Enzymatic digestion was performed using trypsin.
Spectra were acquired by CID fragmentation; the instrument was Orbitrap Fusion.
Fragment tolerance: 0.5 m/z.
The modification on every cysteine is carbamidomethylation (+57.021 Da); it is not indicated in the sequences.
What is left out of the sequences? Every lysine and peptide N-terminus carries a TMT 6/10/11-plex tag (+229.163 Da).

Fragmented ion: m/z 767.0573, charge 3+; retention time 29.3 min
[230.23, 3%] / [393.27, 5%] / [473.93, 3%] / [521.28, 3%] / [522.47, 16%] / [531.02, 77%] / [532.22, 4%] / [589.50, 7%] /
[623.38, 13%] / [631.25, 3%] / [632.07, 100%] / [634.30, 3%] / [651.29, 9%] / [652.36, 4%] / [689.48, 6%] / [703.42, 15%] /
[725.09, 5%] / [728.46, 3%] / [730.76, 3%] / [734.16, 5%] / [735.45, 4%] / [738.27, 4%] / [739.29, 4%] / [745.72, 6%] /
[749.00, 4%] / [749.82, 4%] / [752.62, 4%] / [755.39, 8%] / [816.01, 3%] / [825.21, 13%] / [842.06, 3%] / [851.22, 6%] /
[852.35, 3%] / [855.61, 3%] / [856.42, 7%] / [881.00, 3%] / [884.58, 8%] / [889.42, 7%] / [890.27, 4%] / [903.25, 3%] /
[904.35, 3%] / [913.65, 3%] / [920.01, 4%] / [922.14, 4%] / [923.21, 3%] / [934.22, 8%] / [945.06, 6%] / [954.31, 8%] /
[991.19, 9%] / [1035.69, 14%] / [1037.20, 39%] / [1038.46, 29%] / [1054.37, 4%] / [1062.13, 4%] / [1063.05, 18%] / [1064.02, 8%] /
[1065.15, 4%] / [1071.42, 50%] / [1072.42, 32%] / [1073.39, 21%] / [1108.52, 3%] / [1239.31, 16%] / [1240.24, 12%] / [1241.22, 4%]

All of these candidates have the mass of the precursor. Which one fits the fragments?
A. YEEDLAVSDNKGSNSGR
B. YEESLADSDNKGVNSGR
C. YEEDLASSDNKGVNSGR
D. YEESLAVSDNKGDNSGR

B fits best. Matched b and y ion counts: 10 for A, 23 for B, 18 for C and 15 for D.

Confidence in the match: 99%
Assigned peaks:
* 531.02 = y8^2
* 632.07 = y10^2
* 689.48 = y11^2
* 725.09 = y12^2
* 825.21 = y14^2
* 889.42 = y15^2
* 393.27 = b1
* 651.29 = b3
* 738.27 = b4
* 1037.20 = b7
* 1239.31 = b9
* 884.58 = b12^2
* 934.22 = b13^2
* 991.19 = b14^2
* 1063.05 = b16^2
* 904.35 = b6-H2O
* 623.38 = a3 or y10-NH3^2
* 652.36 = b3 M+1
* 1240.24 = b9 M+1